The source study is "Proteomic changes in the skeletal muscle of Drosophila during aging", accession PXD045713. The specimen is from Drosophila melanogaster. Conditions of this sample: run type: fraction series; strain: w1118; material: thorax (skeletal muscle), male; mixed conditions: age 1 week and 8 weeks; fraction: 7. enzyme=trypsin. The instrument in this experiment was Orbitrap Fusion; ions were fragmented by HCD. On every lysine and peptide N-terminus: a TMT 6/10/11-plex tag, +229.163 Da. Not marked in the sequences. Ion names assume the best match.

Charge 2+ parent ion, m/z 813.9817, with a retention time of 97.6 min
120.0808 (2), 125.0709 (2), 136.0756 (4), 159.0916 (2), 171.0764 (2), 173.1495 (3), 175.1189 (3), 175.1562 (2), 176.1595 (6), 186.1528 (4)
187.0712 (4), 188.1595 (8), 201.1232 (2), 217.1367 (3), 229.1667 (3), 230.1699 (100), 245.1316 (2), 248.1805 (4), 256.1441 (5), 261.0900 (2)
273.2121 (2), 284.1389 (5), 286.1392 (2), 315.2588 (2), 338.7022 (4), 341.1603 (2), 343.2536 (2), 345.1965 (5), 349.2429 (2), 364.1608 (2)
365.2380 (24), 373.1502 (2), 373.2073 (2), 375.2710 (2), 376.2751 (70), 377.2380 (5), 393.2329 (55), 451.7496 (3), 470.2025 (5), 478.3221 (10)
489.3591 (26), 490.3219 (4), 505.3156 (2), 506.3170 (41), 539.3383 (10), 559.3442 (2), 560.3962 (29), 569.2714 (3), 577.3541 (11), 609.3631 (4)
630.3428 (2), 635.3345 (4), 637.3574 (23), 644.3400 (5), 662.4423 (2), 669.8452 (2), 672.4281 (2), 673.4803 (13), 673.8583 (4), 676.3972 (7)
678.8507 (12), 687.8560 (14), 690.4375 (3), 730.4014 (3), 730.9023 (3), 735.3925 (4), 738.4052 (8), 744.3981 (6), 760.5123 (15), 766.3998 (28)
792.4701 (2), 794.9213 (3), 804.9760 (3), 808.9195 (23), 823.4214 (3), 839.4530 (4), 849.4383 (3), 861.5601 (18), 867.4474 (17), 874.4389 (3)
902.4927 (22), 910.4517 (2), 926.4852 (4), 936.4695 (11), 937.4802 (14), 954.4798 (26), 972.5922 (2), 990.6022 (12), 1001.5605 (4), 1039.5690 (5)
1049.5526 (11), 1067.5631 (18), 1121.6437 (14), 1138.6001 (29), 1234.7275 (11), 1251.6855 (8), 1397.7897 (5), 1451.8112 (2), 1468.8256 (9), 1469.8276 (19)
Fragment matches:
immonium Y 136.08
int SL 201.12
int LM-CO 217.14
whole tag 230.17
int LM 245.13
int ME 261.09
a1 365.24
int TSLA 373.21
y1 376.28
b1 393.23
a2 478.32
y2 489.36
b2 506.32
y3 560.40
a3 609.36
b3 637.36
y4 673.48
a4 738.41
y5 760.51
b4 766.40
precursor-H2O 2+ 804.98
a5 839.45
b5-H2O 849.44
y6 861.56
b5 867.45
a6 926.49
b6-H2O 936.47
b6 954.48
y7-H2O 972.59
y7 990.60
a7 1039.57
b7-H2O 1049.55
b7 1067.56
y8 1121.64
b8 1138.60
y9 1234.73
b9 1251.69
Best match: YLMETSLAIK
Confidence in the match: almost certain, 99%
Precursor mass error: +1.3 ppm
Share of listed intensity explained: 68%
Observed mass: 1625.949 Da